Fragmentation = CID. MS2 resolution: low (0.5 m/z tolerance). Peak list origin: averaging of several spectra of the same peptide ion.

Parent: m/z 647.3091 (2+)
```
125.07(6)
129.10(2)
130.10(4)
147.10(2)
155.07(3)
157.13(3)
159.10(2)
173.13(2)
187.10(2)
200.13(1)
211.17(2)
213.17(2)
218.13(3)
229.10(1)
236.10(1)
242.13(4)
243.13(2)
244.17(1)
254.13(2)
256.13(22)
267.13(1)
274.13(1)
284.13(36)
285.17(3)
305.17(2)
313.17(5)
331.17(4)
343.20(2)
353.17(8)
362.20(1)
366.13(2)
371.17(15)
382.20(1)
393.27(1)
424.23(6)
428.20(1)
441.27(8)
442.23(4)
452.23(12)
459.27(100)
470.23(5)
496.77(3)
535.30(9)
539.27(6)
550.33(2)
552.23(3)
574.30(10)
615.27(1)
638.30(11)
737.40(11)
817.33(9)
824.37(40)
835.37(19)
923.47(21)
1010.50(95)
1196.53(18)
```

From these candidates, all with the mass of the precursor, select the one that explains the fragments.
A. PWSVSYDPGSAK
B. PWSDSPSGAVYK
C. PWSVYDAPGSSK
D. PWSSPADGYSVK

PWSVSYDPGSAK, candidate A. b and y ion matches: 15 for A, 7 for B, 10 for C and 7 for D.

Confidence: almost certain
Peak annotations:
129.10	y1-H2O
130.10	y1-NH3
147.10	y1
159.10	Imm-W
200.13	y2-H2O
218.13	y2
256.13	a2
284.13	b2
305.17	y3
343.20	a3
353.17	b3-H2O
362.20	y4
371.17	b3
441.27	y5-H2O
452.23	b4-H2O
459.27	y5
470.23	b4
496.77	y10-H2O^2
539.27	b5-H2O
574.30	y6
638.30	parent-H2O^2
737.40	y7
817.33	b7-H2O
824.37	y8
835.37	b7
923.47	y9
1010.50	y10
1196.53	y11